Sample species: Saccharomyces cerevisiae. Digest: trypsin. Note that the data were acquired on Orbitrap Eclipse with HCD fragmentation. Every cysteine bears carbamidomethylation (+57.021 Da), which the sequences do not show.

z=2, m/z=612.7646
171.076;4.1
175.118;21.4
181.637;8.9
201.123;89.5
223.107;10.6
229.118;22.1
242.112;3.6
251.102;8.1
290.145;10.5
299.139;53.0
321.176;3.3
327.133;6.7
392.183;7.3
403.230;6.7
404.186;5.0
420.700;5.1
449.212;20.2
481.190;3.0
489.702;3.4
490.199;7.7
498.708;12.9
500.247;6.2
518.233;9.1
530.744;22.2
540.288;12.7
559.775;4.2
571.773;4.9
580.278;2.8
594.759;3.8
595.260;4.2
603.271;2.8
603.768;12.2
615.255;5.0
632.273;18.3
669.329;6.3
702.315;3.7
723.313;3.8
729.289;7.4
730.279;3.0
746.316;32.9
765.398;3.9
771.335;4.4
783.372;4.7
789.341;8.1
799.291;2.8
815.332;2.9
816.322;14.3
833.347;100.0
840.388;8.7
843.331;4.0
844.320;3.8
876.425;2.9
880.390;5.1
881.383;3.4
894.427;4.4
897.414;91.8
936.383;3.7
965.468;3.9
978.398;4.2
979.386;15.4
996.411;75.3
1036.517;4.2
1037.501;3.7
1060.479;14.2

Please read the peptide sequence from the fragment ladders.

The 2+ precursor at m/z 612.7646 corresponds to a neutral mass of 1223.515 Da.

Stepping through the y ions from the C-terminus, beginning from water plus a proton (19.018):
y1 175.118: +156.100 = R
y2 290.145: +115.027 = D
y3 404.186: +114.041 = N
y4 518.233: +114.047 = N
y5 632.273: +114.040 = N
y6 746.316: +114.043 = N
y7 833.347: +87.031 = S
y8 996.411: +163.064 = Y
Whole peptide (MH+) minus the last y ion: 228.11 = a gap consistent with D + L/I, or E + V, or M + P

b series | from N-terminus | start H+ (1.007):
b2 229.118: +228.111 = a gap consistent with D + L/I, or E + V, or M + P
b3 392.183: +163.065 = Y

These singly charged ions give only part of the sequence: [gap 228.111]YSNNNNDR.

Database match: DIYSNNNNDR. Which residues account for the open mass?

228.111: DI, 228.111 by calculation
The whole peptide comes to 1223.517 Da, against 1223.515 measured.

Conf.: 0.99
Identified fragments: 175.118 y1, 201.123 a2, 223.107 internal-YS-CO, 229.118 b2, 251.102 internal-YS, 290.145 y2, 392.183 b3, 404.186 y3, 489.702 y8-H2O^2, 490.199 y8-NH3^2, 498.708 y8^2, 518.233 y4, 632.273 y5, 729.289 y6-NH3, 746.316 y6, 815.332 y7-H2O, 816.322 y7-NH3, 833.347 y7, 978.398 y8-H2O, 979.386 y8-NH3, 996.411 y8